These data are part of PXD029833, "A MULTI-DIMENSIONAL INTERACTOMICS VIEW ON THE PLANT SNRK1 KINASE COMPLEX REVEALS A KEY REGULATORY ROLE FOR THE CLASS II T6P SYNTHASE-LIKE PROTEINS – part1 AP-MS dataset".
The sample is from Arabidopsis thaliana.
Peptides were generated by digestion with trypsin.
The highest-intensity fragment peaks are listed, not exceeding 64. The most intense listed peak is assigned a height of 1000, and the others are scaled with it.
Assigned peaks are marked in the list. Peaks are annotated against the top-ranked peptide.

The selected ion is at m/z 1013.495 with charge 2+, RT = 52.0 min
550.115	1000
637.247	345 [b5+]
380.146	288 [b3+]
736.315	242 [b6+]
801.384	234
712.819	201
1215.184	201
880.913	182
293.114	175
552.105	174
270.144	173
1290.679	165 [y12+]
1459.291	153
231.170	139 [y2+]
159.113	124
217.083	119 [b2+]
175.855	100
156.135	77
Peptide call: TDYEQVSDDIKELATSVI, fairly high
Cleavages seen: 5 of 17 | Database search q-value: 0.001 | Observed mass: 2024.975 Da | Order not shown by the fragments: T1-D2, E4-Q5, S7-S16, V17-I18